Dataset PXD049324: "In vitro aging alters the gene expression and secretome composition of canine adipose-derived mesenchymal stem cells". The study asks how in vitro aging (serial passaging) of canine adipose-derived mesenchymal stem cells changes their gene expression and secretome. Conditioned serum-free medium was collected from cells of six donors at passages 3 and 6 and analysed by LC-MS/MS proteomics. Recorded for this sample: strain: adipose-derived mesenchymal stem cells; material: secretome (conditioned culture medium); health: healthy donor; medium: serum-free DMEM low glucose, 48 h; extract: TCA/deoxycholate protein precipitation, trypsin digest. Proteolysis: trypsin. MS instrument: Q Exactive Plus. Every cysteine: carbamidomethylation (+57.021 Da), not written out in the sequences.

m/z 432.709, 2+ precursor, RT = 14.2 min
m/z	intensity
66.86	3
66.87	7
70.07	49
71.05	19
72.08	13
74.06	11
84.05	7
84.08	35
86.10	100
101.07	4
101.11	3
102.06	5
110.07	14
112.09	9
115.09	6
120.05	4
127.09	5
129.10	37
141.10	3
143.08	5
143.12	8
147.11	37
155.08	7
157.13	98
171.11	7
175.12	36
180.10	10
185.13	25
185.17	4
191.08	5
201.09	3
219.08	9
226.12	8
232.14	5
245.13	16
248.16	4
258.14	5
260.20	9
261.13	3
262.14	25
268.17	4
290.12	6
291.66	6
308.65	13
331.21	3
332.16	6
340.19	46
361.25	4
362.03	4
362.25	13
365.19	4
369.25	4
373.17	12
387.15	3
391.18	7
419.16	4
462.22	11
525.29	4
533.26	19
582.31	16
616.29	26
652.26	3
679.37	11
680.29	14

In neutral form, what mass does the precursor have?
Multiplying (m/z − 1.00728) by 2 gives a neutral mass of 863.403 Da.

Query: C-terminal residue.
Lysine, i.e. K.

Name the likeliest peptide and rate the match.
ALM[Oxidation]AAEDK, 99%

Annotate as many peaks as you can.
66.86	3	unassigned
66.87	7	unassigned
70.07	49	unassigned
71.05	19	unassigned
72.08	13	unassigned
74.06	11	unassigned
84.05	7	immonium E-H2O
84.08	35	immonium K-NH3
86.10	100	immonium L/I
101.07	4	unassigned
101.11	3	immonium K
102.06	5	immonium E
110.07	14	unassigned
112.09	9	unassigned
115.09	6	unassigned
120.05	4	unassigned
127.09	5	unassigned
129.10	37	y1-H2O
141.10	3	unassigned
143.08	5	unassigned
143.12	8	unassigned
147.11	37	y1
155.08	7	unassigned
157.13	98	a2
171.11	7	unassigned
175.12	36	unassigned
180.10	10	unassigned
185.13	25	b2
185.17	4	unassigned
191.08	5	unassigned
201.09	3	unassigned
219.08	9	unassigned
226.12	8	unassigned
232.14	5	unassigned
245.13	16	unassigned
248.16	4	unassigned
258.14	5	unassigned
260.20	9	unassigned
261.13	3	unassigned
262.14	25	y2
268.17	4	b3-CH4SO
290.12	6	internal M[Oxidation]AA
291.66	6	unassigned
308.65	13	unassigned
331.21	3	unassigned
332.16	6	b3
340.19	46	unassigned
361.25	4	unassigned
362.03	4	unassigned
362.25	13	unassigned
365.19	4	unassigned
369.25	4	unassigned
373.17	12	y3-H2O
387.15	3	internal AAED
391.18	7	y3
419.16	4	internal M[Oxidation]AAE
462.22	11	y4
525.29	4	unassigned
533.26	19	y5
582.31	16	unassigned
616.29	26	y6-CH4SO
652.26	3	unassigned
679.37	11	unassigned
680.29	14	y6

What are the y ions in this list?
y1, y2, y3, y4, y5 and y6.